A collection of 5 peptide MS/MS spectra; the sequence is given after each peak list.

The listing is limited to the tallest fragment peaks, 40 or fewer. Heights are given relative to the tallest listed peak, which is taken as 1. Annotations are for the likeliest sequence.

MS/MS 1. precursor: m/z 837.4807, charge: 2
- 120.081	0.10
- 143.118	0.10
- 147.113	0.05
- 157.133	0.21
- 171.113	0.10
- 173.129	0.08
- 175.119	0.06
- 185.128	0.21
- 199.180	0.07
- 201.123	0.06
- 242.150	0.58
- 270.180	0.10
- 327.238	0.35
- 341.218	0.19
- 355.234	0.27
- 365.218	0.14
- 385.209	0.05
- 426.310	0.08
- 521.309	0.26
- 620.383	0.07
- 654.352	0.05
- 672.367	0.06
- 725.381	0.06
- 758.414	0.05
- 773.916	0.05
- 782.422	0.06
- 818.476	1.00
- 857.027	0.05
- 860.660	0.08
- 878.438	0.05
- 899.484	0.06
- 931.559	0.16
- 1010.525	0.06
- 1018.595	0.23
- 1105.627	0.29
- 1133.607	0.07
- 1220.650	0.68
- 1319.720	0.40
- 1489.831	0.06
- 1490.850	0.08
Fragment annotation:
- 147.113: y1
- 365.218: y3
- 521.309: y5
- 818.476: y8
- 931.559: y9
- 1018.595: y10
- 1105.627: y11
- 1220.650: y12
- 1319.720: y13
- 1489.831: y15
- 185.128: b2
- 242.150: b3
- 355.234: b4
- 201.123: y2-NH3
- 725.381: b8-H2O
- 157.133: a2
- 327.238: a4
- 143.118: int(IG-CO)
- 171.113: int(IG)
- 270.180: int(GLV)
- 385.209: int(GLVD)
- 120.081: imm. F
Top hit: AIGLVDSSLPTVGVFAK (secure, 99%)
Chemical formula: C77H128N18O23 | Precursor error: +4.1 ppm | Share of listed intensity explained: 81% | Protein: Apoptosis-inducing factor 1, mitochondrial (AIFM1, O95831)

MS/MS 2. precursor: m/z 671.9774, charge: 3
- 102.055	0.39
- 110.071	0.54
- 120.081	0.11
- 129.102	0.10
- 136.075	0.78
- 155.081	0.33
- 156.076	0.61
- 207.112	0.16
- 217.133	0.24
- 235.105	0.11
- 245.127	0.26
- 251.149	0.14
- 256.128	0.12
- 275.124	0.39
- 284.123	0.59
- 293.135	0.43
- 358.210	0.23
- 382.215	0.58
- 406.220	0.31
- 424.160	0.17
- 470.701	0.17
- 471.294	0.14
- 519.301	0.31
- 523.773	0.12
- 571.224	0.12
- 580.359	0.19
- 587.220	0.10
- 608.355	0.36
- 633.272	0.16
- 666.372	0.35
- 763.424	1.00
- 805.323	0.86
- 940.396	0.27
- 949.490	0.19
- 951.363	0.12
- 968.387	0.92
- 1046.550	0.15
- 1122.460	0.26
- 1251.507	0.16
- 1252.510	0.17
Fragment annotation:
- 156.076: y1
- 293.135: y2
- 406.220: y3
- 519.301: y4
- 666.372: y5
- 763.424: y6
- 382.215: y6^2
- 949.490: y8
- 1046.550: y9
- 523.773: y9^2
- 235.105: b2
- 633.272: b5
- 805.323: b7
- 968.387: b8
- 1122.460: b10
- 1251.507: b11
- 275.124: y2-H2O
- 951.363: b8-NH3
- 207.112: a2
- 940.396: a8
- 155.081: int(PG)
- 217.133: int(PF-CO)
- 245.127: int(PF)
- 251.149: int(LH)
- 284.123: int(PGE)
- 358.210: int(PFI)
- 471.294: int(PFIL)
- 608.355: int(PFILH)
- 102.055: imm. E
- 110.071: imm. H
- 120.081: imm. F
- 136.075: imm. Y
- 1252.510: b11 isotope
Top hit: AYFHNGDYPGEPFILHH (secure, 99%)
Chemical formula: C96H124N24O25 | Precursor error: -3.3 ppm | Share of listed intensity explained: 92% | Protein: Receptor-type tyrosine-protein phosphatase C (PTPRC, P08575)

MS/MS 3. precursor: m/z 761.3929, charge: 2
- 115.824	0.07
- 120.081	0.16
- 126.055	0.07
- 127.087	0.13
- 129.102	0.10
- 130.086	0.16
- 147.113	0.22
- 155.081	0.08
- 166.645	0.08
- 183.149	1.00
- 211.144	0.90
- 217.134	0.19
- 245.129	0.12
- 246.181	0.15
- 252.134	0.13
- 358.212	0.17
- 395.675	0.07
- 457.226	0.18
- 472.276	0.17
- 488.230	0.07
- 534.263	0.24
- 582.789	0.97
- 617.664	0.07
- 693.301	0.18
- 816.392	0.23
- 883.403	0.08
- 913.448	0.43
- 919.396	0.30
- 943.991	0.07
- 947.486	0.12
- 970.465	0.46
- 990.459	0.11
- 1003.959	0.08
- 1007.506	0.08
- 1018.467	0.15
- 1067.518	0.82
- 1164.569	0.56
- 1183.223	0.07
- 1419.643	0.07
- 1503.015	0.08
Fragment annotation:
- 147.113: y1
- 246.181: y2
- 472.276: y4
- 816.392: y7
- 913.448: y8
- 457.226: y8^2
- 970.465: y9
- 1067.518: y10
- 534.263: y10^2
- 1164.569: y11
- 582.789: y11^2
- 211.144: b2
- 358.212: b3
- 129.102: y1-H2O
- 130.086: y1-NH3
- 183.149: a2
- 127.087: int(PG-CO)
- 155.081: int(PG)
- 217.134: int(FP-CO)
- 245.129: int(FP)
- 252.134: int(PPG)
- 120.081: imm. F
Top hit: PIFPPGPPSC(+57.02)PEVK (secure, 99%)
Chemical formula: C71H108N16O19S | Precursor error: +1.0 ppm | Share of listed intensity explained: 81% | Protein: Titin (TTN, Q8WZ42)

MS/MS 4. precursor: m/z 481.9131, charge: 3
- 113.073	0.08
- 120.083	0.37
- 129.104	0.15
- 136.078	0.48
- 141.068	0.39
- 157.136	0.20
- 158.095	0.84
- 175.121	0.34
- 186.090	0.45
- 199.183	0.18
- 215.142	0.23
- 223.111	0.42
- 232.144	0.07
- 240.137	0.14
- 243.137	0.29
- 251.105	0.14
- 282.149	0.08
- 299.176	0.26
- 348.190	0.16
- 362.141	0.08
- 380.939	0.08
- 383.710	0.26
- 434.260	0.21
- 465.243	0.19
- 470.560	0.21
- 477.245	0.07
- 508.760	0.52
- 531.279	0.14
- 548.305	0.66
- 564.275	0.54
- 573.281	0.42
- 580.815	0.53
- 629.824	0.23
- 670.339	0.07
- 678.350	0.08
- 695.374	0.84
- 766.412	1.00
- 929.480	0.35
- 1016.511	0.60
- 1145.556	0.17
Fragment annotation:
- 766.412: y6
- 383.710: y6^2
- 929.480: y7
- 465.243: y7^2
- 1016.511: y8
- 508.760: y8^2
- 1145.556: y9
- 573.281: y9^2
- 629.824: y10^2
- 186.090: b2
- 299.176: b3
- 564.275: y9-H2O^2
- 282.149: b3-NH3
- 158.095: a2
- 215.142: int(LE-CO)
- 223.111: int(SY-CO)
- 243.137: int(LE)
- 251.105: int(SY)
- 136.078: imm. Y
Top hit: NALESYTYNIKQ (probable, 90%)
Chemical formula: C64H98N16O22 | Precursor error: +9.2 ppm | Share of listed intensity explained: 60% | Protein: Heat shock-related 70 kDa protein 2 (HSPA2, P54652)

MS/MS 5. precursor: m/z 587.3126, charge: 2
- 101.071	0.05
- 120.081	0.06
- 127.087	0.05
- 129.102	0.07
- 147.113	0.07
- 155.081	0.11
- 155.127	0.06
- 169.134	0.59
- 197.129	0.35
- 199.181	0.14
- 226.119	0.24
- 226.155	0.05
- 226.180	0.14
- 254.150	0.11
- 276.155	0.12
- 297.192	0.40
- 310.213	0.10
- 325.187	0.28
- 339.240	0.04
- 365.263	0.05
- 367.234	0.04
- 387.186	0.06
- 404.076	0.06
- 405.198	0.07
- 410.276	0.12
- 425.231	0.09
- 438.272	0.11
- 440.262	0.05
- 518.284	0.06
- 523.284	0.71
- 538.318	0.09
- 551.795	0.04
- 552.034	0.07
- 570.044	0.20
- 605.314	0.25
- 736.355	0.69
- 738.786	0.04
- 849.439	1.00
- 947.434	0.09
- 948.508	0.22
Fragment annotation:
- 147.113: y1
- 276.155: y2
- 405.198: y3
- 518.284: y4
- 605.314: y5
- 736.355: y6
- 849.439: y7
- 948.508: y8
- 523.284: y9^2
- 551.795: y10^2
- 226.119: b3
- 325.187: b4
- 438.272: b5
- 129.102: y1-H2O
- 387.186: y3-H2O
- 101.071: a2
- 297.192: a4
- 410.276: a5
- 127.087: int(GP-CO)
- 155.081: int(GP)
- 169.134: int(PV-CO)
- 197.129: int(PV)
- 254.150: int(GPV)
- 310.213: int(PVI)
- 367.234: int(GPVI)
Top hit: AGPVIMSIEEK (secure, 99%)
Chemical formula: C51H88N12O17S | Precursor error: -0.4 ppm | Share of listed intensity explained: 83% | Protein: Polyadenylate-binding protein 2 (PABPN1, Q86U42)

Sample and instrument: The biological source of the sample is Homo sapiens. Note that fragmentation was by HCD.